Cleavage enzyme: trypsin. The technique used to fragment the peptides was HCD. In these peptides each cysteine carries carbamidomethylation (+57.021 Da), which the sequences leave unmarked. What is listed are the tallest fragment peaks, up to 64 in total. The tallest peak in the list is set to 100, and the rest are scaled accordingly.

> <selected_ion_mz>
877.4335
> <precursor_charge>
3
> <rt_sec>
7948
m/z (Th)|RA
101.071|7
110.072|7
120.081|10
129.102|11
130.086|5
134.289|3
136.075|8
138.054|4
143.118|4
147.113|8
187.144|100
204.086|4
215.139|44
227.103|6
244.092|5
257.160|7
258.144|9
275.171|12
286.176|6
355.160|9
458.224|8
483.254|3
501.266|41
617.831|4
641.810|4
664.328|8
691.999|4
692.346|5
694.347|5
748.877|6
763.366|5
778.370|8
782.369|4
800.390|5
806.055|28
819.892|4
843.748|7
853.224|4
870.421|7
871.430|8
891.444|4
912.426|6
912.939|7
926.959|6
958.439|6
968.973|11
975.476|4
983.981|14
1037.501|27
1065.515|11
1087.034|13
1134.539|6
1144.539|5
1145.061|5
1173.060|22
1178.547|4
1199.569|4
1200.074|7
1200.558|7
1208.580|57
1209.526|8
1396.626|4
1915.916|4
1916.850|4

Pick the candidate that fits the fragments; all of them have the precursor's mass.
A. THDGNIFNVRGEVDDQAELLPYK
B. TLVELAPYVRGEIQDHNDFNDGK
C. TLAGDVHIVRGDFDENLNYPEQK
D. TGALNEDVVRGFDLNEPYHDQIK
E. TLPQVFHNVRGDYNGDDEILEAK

TLAGDVHIVRGDFDENLNYPEQK, option C.

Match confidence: firm, 99%
Marked peaks:
m/z 187.144: a2
m/z 1208.580: y21++
m/z 215.139: b2
m/z 501.266: y4
m/z 806.055: y21+++
m/z 1037.501: y17++
m/z 1173.060: y20++
m/z 983.981: b18++
m/z 1087.034: y18++
m/z 275.171: y2
m/z 1065.515: b19++
m/z 129.102: y1-H2O
m/z 968.973: y16++
m/z 120.081: immonium F
m/z 258.144: y2-NH3
m/z 355.160: int PEQ
m/z 871.430: precursor-H2O+++
m/z 664.328: y5
m/z 778.370: y6
m/z 147.113: y1
m/z 458.224: b5
m/z 136.075: immonium Y
m/z 101.071: immonium Q
m/z 1200.074: y21-NH3++
m/z 870.421: b16++
m/z 843.748: y22+++
m/z 257.160: y2-H2O
m/z 110.072: immonium H
m/z 1134.539: y9
m/z 912.426: y15++
m/z 748.877: b14++
m/z 926.959: b17++
m/z 286.176: b3
m/z 227.103: int PE
m/z 244.092: int EN
m/z 130.086: y1-NH3
m/z 1144.539: y19++
m/z 694.347: b7
m/z 975.476: b18-NH3++
m/z 617.831: b12++
m/z 1199.569: y21-H2O++
m/z 1396.626: y11
m/z 483.254: y4-H2O